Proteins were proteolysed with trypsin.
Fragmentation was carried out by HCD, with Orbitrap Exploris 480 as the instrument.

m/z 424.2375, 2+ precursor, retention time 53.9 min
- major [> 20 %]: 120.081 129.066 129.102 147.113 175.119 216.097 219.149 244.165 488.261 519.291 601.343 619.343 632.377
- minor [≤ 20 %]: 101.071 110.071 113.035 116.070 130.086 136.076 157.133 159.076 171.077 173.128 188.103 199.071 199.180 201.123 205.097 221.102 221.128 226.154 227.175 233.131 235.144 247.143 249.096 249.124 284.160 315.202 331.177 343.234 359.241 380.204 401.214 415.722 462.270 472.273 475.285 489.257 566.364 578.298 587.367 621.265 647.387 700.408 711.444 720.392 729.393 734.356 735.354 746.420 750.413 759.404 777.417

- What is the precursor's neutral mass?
  Neutral mass = 2 × (m/z − 1.00728) = 846.460 Da.

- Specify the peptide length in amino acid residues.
  8 residues.

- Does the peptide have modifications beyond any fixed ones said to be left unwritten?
  No modifications to list.

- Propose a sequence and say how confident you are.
  * TNIGFAPK - 99%

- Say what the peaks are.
  120.08 imm. F, 129.10 y1-18, 130.09 y1-17, 147.11 y1, 188.10 a2, 199.07 b2-17, 216.10 b2, 226.15 y2-18, 244.17 y2, 315.20 y3, 415.72 precursor-17(2+), 462.27 y4, 519.29 y5, 632.38 y6, 729.39 y7-17, 746.42 y7
Likely co-fragmented peptide: AGTFEVPK (2+), giving 129.07 b2, 343.23 y3, 472.27 y4, 619.34 y5, 720.39 y6, 777.42 y7